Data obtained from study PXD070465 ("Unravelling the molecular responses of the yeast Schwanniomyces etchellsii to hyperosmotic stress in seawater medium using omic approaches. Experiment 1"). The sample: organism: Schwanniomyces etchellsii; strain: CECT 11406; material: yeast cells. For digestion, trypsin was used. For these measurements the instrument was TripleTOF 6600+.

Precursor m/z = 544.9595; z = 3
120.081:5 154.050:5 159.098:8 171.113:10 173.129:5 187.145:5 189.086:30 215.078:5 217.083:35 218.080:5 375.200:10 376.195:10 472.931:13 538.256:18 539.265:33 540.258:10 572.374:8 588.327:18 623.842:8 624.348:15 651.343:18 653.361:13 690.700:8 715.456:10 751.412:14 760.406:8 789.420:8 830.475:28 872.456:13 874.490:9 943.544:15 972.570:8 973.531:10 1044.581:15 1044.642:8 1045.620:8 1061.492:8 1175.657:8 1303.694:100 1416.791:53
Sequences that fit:
#1 SEIGAMTLDAVLKER | 99%
Mods: none; Molecular formula: C69H121N19O24S; Intensity explained: 51%; Bond coverage: 7 of 14; Observed mass: 1631.857 Da; Order taken from the database: S1-E2, M6-T7, A10-R15
Fragment ions:
171.113 internal IG
189.086 a2
217.083 b2
588.327 y10++
623.842 y11++
715.456 y6
830.475 y7
943.544 y8
1175.657 y10
1303.694 y12
1416.791 y13